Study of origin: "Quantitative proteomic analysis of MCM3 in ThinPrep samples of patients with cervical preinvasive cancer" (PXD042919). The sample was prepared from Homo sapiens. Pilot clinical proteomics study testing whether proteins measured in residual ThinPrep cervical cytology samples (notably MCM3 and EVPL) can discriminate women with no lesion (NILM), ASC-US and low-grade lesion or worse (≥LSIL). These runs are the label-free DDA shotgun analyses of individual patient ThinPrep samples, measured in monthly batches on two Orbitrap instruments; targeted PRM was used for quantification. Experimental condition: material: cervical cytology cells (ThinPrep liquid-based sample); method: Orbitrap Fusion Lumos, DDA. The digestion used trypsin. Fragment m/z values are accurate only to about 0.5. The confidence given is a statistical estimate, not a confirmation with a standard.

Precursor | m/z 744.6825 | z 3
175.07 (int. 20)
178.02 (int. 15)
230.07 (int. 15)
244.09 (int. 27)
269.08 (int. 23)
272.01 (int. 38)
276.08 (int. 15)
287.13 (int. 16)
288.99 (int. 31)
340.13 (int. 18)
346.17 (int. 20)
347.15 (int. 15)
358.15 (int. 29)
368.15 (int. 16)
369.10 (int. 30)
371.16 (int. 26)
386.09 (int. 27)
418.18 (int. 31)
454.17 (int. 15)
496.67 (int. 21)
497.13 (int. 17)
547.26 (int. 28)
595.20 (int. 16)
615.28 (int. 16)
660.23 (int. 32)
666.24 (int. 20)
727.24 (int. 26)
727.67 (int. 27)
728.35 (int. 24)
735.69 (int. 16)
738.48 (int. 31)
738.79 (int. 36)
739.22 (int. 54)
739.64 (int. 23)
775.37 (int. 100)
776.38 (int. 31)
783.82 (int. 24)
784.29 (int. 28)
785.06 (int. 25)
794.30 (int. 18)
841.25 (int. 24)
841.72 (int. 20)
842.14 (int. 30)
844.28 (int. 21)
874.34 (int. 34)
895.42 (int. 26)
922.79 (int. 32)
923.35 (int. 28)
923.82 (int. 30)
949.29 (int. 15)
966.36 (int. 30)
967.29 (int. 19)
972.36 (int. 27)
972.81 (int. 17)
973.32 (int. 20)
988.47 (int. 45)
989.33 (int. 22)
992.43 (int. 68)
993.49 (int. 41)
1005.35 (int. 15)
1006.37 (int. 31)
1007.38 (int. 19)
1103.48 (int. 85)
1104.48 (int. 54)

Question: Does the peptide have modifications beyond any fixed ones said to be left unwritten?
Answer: Yes, this peptide carries carbamidomethylation on C2, carbamidomethylation on C7 and carbamidomethylation on C17.

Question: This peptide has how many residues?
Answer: It contains 18 residues.

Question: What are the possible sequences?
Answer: QC[Carbamidomethyl]VYDLC[Carbamidomethyl]AQKGDKAFLC[Carbamidomethyl]R
Estimated probability: 99%

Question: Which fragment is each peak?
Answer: b8-H2O = 992.43 | b8-H2O isotope = 993.49 | prec-H2O+++ = 738.79 | y15++ = 922.79 | b2 = 288.99 | y8 = 966.36 | y16++ = 972.36 | y12++ = 727.67 | b3-NH3 = 371.16 | b13++ or y13++ = 783.82 | y5 or b5 = 666.24 | y1 = 175.07 | y14++ = 841.72 | y8 isotope = 967.29 | y6 = 794.30 | y4 = 595.20